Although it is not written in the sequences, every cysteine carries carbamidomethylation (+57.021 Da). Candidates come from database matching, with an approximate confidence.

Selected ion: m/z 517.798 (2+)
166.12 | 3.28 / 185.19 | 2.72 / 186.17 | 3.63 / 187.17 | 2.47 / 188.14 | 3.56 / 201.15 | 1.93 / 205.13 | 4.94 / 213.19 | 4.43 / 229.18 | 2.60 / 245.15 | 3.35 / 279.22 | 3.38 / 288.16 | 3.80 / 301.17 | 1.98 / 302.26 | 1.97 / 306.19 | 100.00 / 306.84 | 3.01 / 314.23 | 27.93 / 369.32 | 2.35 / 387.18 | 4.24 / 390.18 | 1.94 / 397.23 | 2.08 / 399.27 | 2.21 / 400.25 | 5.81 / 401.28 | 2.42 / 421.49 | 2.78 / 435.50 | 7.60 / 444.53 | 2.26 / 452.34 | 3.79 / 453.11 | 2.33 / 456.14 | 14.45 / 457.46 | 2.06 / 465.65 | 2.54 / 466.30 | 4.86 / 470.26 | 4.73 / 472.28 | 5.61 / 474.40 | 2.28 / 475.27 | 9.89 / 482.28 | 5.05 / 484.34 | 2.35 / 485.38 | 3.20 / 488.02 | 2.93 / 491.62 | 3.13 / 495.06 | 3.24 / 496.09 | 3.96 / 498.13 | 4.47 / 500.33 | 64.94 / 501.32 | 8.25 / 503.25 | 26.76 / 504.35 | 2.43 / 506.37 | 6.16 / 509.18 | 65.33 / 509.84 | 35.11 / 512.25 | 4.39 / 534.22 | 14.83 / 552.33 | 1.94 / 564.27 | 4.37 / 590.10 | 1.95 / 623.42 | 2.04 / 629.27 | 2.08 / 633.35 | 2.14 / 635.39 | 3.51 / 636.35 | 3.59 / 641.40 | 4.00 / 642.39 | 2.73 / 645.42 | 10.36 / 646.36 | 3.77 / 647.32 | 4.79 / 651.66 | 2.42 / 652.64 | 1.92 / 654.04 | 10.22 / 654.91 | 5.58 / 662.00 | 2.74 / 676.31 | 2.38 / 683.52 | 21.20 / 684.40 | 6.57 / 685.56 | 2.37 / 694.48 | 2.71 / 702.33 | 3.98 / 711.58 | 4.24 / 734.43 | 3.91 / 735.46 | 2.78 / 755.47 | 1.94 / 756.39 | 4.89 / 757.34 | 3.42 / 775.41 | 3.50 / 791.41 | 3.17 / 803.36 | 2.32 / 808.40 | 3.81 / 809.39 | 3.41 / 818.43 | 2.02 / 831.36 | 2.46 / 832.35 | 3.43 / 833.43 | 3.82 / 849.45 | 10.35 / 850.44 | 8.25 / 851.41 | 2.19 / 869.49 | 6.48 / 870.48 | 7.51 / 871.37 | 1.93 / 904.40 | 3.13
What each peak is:
y1: 166.12
b2: 186.17
y2: 279.22
b3: 301.17
b4: 400.25
a5: 500.33
parent-H2O 2+: 509.18
b6-H2O: 623.42
y5: 635.39
b6: 641.40
y6: 734.43
b7: 756.39
y7: 849.45
b8: 869.49
Interpretation: GKDVKIDLF (0.99)
PTMs: none
Backbone bonds with an ion: 6 of 8
Protein match: Prenylcysteine oxidase 1 (PCYOX1, Q9UHG3)
Location: 58-66
Neutral mass: 1033.581 Da
Residues whose order the peaks leave open: G1-K2, K5-I6

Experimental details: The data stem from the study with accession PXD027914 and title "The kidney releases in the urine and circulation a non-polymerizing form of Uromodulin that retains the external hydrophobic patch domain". Biological source: Homo sapiens. Sample details: method: Orbitrap Fusion Lumos, chymotrypsin digest, CID. Enzyme: chymotrypsin. Fragmentation was carried out by CID. Fragments were measured at unit resolution, so match them within 0.5 m/z.